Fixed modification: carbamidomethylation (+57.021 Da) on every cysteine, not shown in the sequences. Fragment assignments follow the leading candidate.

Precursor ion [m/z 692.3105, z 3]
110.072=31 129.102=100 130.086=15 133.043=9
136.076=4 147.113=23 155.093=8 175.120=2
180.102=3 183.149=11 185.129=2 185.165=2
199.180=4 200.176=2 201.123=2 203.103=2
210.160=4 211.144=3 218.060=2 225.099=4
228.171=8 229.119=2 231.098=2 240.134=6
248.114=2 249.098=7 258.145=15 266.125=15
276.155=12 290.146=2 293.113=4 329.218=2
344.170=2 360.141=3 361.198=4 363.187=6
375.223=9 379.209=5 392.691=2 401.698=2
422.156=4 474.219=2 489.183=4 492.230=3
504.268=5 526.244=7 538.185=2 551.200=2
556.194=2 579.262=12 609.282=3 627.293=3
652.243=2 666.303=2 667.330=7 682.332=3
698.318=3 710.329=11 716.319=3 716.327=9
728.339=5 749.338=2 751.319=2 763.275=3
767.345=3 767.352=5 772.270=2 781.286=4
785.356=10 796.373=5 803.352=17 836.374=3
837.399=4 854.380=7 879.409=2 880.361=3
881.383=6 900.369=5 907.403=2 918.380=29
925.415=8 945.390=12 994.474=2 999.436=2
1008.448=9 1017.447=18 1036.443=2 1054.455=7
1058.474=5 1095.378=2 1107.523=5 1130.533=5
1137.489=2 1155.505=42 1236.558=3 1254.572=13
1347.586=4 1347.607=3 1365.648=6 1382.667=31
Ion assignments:
147.11: y1
276.16: y2
363.19: y3
492.23: y4
579.26: y5
716.32: y6
803.35: y7
918.38: y8
1017.45: y9
1130.53: y10
1347.59: y12
266.13: b2
379.21: b3
526.24: b4
627.29: b5
728.34: b6
785.36: b7
945.39: b8
1058.47: b9
129.10: y1-H2O
130.09: y1-NH3
258.15: y2-H2O
474.22: y4-H2O
900.37: y8-H2O
999.44: y9-H2O
248.11: b2-H2O
249.10: b2-NH3
361.20: b3-H2O
609.28: b5-H2O
710.33: b6-H2O
767.35: b7-H2O
994.47: b9-CH4SO
203.10: int TT
218.06: int GC
225.10: int SH
110.07: H immonium
133.04: C(cam) immonium
Sequences that fit:
1. HQLM[Oxidation]TTGCLVDSHSESEK	very high, 99%
PTMs: oxidation on M4 | Share of listed intensity explained: 57% | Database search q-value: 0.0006

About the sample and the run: Species in the dataset: Spodoptera frugiperda and Trichoplusia ni. Sample conditions: strain: Sf21; material: cells; extract: tryptic peptides, high pH reversed-phase prefractionated; method: MaxQuant Andromeda peak list, HCD FTMS. The protease here was trypsin. These are deconvoluted peaks, so an ion of higher charge, the precursor included, can appear at its 1+ m/z.